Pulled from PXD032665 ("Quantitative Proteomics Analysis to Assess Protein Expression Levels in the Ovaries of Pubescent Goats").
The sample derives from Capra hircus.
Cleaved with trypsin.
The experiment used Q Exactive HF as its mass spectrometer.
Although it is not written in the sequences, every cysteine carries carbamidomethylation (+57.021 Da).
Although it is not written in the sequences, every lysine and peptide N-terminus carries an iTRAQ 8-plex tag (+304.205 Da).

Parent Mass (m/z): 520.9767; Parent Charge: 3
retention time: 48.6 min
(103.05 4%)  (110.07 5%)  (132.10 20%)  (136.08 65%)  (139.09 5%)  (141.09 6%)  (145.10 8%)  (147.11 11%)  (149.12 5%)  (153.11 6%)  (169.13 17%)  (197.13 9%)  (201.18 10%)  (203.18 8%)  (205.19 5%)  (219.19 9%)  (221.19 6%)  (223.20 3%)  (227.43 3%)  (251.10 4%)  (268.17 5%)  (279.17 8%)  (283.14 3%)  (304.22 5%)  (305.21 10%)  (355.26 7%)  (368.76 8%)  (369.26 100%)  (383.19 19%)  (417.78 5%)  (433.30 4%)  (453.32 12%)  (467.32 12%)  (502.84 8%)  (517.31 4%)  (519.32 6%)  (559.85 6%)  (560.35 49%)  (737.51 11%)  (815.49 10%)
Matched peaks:
* 132.10 = y1 +L
* 279.17 = y2 +F
* 737.51 = b1 +K
* 369.26 = b1++
* 417.78 = b2++ +P
* 467.32 = b3++ +V
* 502.84 = b4++ +A
* 560.35 = b5++ +D
* 169.13 = internal PV-CO
* 197.13 = internal PV
* 136.08 = imm. Y
* 305.21 = tag ion
Proposed peptide: KPVADYFL
Estimated confidence: 99%
Mass error: -5.8 ppm; Explained intensity: 63%; Source protein: Serine/threonine-protein phosphatase (PPP4C, A0A452FMX8); Position in protein: 300-307; Precursor neutral mass: 1559.908 Da; Stretches of unproven order: none